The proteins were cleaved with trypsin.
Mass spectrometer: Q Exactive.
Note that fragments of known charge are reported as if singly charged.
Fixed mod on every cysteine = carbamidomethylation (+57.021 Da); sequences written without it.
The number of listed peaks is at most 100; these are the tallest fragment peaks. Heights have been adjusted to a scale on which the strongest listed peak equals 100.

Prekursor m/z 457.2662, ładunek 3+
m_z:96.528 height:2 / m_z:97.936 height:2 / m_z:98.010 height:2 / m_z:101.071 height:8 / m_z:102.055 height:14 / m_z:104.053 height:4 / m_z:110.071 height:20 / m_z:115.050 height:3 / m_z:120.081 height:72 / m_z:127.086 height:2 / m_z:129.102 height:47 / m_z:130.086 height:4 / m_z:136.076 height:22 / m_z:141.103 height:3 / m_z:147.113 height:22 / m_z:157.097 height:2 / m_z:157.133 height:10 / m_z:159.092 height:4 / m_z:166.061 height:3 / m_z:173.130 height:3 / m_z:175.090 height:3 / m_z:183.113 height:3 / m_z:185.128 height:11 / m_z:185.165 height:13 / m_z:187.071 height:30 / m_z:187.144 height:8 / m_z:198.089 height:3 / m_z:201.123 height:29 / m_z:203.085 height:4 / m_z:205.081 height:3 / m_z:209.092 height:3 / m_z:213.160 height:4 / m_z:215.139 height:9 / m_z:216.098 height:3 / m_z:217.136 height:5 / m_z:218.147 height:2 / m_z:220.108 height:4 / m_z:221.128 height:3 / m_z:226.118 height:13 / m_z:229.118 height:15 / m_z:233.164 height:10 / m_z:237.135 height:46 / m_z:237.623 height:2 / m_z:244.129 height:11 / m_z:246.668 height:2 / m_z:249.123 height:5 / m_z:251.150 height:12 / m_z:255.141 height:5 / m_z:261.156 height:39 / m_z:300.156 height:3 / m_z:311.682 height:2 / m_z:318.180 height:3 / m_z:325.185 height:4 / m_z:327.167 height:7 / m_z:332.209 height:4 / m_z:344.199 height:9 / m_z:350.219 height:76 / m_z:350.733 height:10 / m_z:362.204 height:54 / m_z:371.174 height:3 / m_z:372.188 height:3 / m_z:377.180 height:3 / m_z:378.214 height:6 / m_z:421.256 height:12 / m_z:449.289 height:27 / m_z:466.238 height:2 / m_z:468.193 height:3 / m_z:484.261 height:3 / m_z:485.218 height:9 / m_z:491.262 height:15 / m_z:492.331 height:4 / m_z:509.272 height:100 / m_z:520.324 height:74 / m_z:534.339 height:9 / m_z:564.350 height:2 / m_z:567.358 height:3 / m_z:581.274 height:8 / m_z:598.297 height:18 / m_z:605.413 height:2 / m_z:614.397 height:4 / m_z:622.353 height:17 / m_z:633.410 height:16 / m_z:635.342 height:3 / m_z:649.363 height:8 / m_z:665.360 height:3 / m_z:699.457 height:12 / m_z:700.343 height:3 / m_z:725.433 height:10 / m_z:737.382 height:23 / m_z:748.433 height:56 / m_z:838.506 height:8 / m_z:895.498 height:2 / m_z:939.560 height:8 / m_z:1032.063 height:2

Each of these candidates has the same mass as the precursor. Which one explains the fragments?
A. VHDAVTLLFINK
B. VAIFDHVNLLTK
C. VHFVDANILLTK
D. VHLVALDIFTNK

Which one? D, VHLVALDIFTNK.

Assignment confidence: near certain, 99%
Peak assignments: 110.071 (imm H), 120.081 (imm F), 129.102 (y1-H2O), 130.086 (y1-NH3), 147.113 (y1), 157.133 (int AL-CO), 185.128 (int AL), 185.165 (int LV-CO), 198.089 (int TN-H2O), 201.123 (int LD-CO), 213.160 (int LV), 216.098 (int TN), 221.128 (int FT-CO), 229.118 (int LD), 237.135 (b2), 244.129 (y2-NH3), 249.123 (int FT), 251.150 (int HL), 255.141 (y4 2+), 261.156 (y2), 300.156 (int ALD), 311.682 (y5 2+), 332.209 (b3-H2O), 350.219 (b3), 362.204 (y3), 421.256 (int HLVA), 449.289 (b4), 491.262 (y4-H2O), 492.331 (a5), 509.272 (y4), 520.324 (b5), 605.413 (a6), 622.353 (y5), 633.410 (b6), 737.382 (y6), 748.433 (b7)